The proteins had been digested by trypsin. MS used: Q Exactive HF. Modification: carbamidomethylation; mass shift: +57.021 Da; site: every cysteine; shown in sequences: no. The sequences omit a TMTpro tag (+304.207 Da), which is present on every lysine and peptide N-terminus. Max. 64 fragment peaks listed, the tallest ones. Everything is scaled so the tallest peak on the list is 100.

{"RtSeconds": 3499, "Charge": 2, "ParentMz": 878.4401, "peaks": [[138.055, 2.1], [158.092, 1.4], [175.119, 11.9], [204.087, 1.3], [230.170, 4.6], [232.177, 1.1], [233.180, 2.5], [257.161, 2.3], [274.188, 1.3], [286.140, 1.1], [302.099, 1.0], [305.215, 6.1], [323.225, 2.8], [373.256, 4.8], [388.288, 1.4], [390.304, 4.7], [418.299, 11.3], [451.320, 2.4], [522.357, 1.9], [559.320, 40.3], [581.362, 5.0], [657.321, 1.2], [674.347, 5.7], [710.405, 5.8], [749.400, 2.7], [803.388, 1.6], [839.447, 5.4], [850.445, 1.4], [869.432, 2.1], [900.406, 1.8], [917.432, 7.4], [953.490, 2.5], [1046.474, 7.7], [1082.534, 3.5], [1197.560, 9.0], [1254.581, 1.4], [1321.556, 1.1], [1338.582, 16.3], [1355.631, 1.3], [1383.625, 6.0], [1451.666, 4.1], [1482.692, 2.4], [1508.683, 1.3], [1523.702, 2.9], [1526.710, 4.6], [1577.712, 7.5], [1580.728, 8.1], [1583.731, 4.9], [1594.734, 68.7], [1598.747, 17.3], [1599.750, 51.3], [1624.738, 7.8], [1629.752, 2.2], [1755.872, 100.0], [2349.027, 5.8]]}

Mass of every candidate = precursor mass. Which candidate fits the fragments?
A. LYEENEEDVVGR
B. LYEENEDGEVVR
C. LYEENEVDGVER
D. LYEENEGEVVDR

B, that is, LYEENEDGEVVR. Matches (b and y ions) = 12 for A, 19 for B, 12 for C and 12 for D.

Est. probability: 0.99
Marked peaks: 158.092 y1-NH3+, 175.119 y1+, 257.161 y2-NH3+, 274.188 y2+, 286.140 int. GEV, 302.099 int. EDG, 305.215 cleaved tag, 373.256 y3+, 390.304 a1+, 418.299 b1+, 559.320 y5+, 581.362 b2+, 657.321 y6-NH3+, 674.347 y6+, 710.405 b3+, 803.388 y7+, 839.447 b4+, 869.432 precursor-H2O++, 900.406 y8-NH3+, 917.432 y8+, 953.490 b5+, 1046.474 y9+, 1082.534 b6+, 1197.560 b7+, 1254.581 b8+, 1321.556 y11-NH3+, 1338.582 y11+, 1355.631 a9+, 1383.625 b9+, 1482.692 b10+, 1755.872 precursor+